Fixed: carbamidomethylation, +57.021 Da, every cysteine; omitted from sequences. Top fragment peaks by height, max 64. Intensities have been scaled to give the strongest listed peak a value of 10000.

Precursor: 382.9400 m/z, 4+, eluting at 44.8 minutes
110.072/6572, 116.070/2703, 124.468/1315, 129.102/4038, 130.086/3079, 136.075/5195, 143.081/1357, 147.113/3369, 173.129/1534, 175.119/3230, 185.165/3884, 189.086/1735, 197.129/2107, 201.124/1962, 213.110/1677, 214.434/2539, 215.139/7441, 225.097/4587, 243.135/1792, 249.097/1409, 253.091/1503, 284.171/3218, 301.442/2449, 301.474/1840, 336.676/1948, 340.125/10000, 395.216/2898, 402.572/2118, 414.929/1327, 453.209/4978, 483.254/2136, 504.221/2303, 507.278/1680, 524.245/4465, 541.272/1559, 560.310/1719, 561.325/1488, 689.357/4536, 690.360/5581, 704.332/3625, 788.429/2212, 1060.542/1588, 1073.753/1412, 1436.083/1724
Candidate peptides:
1. SHDLAISTYQEHK, probability 0.99
Modifications: none
Formula: C66H101N19O23
Calculated mass: 1527.7318 Da
Precursor mass error: -0.6 ppm
Cleavages seen: 8 of 12
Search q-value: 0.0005
Neutral mass: 1527.731 Da
Ions assigned: 110.07 is imm H; 129.10 is y1-H2O; 130.09 is y1-NH3; 136.08 is imm Y; 147.11 is y1; 225.10 is b2; 284.17 is y2; 340.13 is b3; 453.21 is b4; 524.25 is b5; 541.27 is y4; 704.33 is y5

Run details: Sample species: Sus scrofa domesticus. Peptides were generated by digestion with trypsin. Fragmentation by HCD; spectra measured on Q Exactive HF.